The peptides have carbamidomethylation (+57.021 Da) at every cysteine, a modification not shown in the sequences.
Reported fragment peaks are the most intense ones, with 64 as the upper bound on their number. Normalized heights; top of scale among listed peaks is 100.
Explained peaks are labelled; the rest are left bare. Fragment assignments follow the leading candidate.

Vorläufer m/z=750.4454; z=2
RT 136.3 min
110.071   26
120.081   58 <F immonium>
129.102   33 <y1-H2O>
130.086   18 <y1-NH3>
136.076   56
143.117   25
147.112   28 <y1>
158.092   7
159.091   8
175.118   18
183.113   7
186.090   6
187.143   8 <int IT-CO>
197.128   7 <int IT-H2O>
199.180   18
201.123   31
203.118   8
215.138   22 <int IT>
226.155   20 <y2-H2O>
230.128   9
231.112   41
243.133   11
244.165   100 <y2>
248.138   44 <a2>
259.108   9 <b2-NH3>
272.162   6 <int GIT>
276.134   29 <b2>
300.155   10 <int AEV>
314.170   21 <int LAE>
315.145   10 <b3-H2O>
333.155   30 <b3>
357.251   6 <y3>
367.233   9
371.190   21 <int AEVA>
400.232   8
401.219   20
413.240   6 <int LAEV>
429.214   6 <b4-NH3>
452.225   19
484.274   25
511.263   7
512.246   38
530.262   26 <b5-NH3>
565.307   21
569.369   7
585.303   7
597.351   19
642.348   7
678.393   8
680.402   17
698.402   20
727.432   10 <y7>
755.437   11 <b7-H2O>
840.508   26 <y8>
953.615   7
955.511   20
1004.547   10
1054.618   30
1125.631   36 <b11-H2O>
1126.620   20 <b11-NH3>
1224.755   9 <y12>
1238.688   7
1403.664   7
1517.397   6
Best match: QFGITILAEVAIPK
Chance of being right: 99%
Molecular formula: C71H118N16O19; Calculated mass: 1498.8759 Da; Precursor mass error: +0.2 ppm; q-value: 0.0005; Protein match: Guanylate cyclase (MEDL_20073, A0A8S3RGD5); Residues: 585-598; Observed mass: 1498.876 Da; Stretches of unproven order: Q1-F2, I4-I6, A8-A11

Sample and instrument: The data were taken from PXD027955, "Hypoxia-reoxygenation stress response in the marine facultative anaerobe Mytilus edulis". The sample material stems from Mytilus edulis. Sample conditions: material: digestive gland mitochondria; extract: phosphoprotein enrichment; treatment: hypoxia-reoxygenation (10 min anoxia, 15 min reoxygenation). The enzyme used for digestion was trypsin. Tandem mass spectra were obtained on Q Exactive.